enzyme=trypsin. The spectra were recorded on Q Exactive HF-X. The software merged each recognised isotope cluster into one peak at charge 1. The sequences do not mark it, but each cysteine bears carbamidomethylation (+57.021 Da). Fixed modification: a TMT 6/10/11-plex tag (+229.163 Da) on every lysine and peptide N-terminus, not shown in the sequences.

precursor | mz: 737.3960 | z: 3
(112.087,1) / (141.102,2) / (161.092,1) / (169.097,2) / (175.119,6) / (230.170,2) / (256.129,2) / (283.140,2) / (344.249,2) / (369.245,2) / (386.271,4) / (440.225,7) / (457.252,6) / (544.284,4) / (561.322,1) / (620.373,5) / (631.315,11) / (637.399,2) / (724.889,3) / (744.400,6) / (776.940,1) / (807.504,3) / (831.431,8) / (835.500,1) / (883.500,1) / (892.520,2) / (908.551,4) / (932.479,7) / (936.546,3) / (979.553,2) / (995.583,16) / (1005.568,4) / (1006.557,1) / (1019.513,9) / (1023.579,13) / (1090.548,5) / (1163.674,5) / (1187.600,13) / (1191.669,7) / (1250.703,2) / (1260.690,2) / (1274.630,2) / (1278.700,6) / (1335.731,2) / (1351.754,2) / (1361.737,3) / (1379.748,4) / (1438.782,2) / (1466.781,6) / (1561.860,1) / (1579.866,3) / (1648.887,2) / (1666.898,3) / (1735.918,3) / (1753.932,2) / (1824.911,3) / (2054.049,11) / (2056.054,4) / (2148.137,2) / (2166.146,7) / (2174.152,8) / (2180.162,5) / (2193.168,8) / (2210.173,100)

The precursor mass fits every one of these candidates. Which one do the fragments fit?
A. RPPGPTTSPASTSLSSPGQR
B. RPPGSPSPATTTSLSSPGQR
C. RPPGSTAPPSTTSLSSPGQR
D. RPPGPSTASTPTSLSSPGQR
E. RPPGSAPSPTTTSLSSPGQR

RPPGPTTSPASTSLSSPGQR, choice A.

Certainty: confident, 99%
Annotation: R-NH3 immonium = 112.09, int(PA-CO) = 141.10, int(PA) = 169.10, y1+ = 175.12, cleaved tag = 230.17, int(GPT) = 256.13, int(PGQ) = 283.14, b1+ = 386.27, y4-NH3+ = 440.23, y4+ = 457.25, y5+ = 544.28, b4-NH3+ = 620.37, y6+ = 631.32, b4+ = 637.40, b13-H2O++ = 724.89, y7+ = 744.40, a6+ = 807.50, y8+ = 831.43, b6+ = 835.50, a7+ = 908.55, y9+ = 932.48, b7+ = 936.55, a8+ = 995.58, b8-H2O+ = 1005.57, b8-NH3+ = 1006.56, y10+ = 1019.51, b8+ = 1023.58, y11+ = 1090.55, a10+ = 1163.67, y12+ = 1187.60, b10+ = 1191.67, a11+ = 1250.70, b11-H2O+ = 1260.69, y13+ = 1274.63, b11+ = 1278.70, a12+ = 1351.75, b12-H2O+ = 1361.74, b12+ = 1379.75, a13+ = 1438.78, b13+ = 1466.78, b14-H2O+ = 1561.86, b14+ = 1579.87, b15-H2O+ = 1648.89, b15+ = 1666.90, b16-H2O+ = 1735.92, b16+ = 1753.93, y19+ = 1824.91, precursor+ = 2210.17